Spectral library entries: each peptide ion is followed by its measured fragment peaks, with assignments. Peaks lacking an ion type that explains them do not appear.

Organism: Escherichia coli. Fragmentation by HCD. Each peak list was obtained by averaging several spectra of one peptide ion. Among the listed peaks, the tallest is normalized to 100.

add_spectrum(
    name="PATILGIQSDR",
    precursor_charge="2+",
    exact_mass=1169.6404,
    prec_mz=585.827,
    ions=[
    (84.045,13,"imm. Q-NH3"),
    (86.097,100,"imm. L/I"),
    (101.071,10,"imm. Q"),
    (141.102,54,"a2"),
    (169.097,68,"b2"),
    (173.092,7,"AT internal"),
    (175.119,45,"y1"),
    (187.144,20,"TI-CO internal"),
    (197.129,9,"TI-H2O internal"),
    (215.139,16,"TI internal"),
    (252.134,36,"b3-H2O"),
    (270.145,65,"b3"),
    (355.234,19,"a4"),
    (365.219,24,"b4-H2O"),
    (383.229,22,"b4"),
    (505.237,13,"y4"),
    (576.824,8,"precursor-H2O++"),
    (618.321,12,"y5"),
    (675.343,94,"y6"),
    (788.427,77,"y7"),
    (901.511,23,"y8"),
    (1002.559,39,"y9"),
    (1073.596,19,"y10")
]
)
ID confidence: 99%

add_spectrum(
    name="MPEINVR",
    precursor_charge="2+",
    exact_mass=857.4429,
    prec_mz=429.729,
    ions=[
    (70.066,95,"imm. P"),
    (72.081,19,"imm. V"),
    (84.045,5,"imm. E-H2O"),
    (86.097,41,"imm. L/I"),
    (102.055,6,"imm. E"),
    (104.053,100,"imm. M"),
    (175.119,19,"y1"),
    (186.124,14,"NV-CO internal"),
    (199.107,17,"PE-CO internal"),
    (201.105,7,"a2"),
    (214.118,4,"NV internal"),
    (227.102,22,"PE internal"),
    (358.142,4,"b3"),
    (364.208,30,"y6++"),
    (388.230,11,"y3"),
    (501.313,25,"y4"),
    (630.356,13,"y5"),
    (727.409,6,"y6")
]
)
ID confidence: 99%